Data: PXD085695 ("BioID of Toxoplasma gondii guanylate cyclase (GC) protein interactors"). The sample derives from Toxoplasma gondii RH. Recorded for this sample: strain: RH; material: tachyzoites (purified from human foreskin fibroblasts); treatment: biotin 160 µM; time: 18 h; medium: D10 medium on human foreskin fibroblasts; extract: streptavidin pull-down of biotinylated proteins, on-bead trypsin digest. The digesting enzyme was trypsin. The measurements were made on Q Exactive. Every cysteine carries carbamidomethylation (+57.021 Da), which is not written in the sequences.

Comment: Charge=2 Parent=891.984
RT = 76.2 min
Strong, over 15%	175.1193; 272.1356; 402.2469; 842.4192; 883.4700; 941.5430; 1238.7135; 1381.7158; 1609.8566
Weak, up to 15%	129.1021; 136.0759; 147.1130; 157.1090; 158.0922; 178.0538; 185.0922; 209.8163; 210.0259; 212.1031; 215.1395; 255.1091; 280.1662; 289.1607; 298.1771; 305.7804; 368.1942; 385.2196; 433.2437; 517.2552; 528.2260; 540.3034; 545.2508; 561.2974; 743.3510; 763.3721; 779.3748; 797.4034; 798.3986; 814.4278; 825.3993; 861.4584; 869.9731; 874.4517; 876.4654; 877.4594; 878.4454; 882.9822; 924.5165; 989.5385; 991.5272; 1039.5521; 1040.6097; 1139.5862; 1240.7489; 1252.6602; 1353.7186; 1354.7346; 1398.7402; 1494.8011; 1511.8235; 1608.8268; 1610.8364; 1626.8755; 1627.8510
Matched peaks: 175.1193 y1+, 289.1607 y2+, 402.2469 y3+, 941.5430 y8+, 1040.6097 y9+, 1238.7135 y11+, 1398.7402 y12+, 1511.8235 y13+, 272.1356 b2+, 385.2196 b3+, 545.2508 b4+, 743.3510 b6+, 842.4192 b7+, 1139.5862 b10+, 1381.7158 b12+, 1494.8011 b13+, 157.1090 y1-H2O+, 158.0922 y1-NH3+, 924.5165 y8-NH3+, 255.1091 b2-NH3+, 368.1942 b3-NH3+, 528.2260 b4-NH3+, 825.3993 b7-NH3+, 561.2974 b10-H2O++, 517.2552 a4+, 814.4278 a7+, 1353.7186 a12+, 882.9822 prec-H2O++, 883.4700 prec-NH3++, 185.0922 internal PS, 280.1662 internal PTV-H2O, 298.1771 internal PTV, 540.3034 internal PSLIE
Ranking:
* RDLCPTVPSLIELNR - confident
PTMs: only the fixed ones; Calculated mass: 1781.9458 Da; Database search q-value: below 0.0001; Observed mass: 1781.953 Da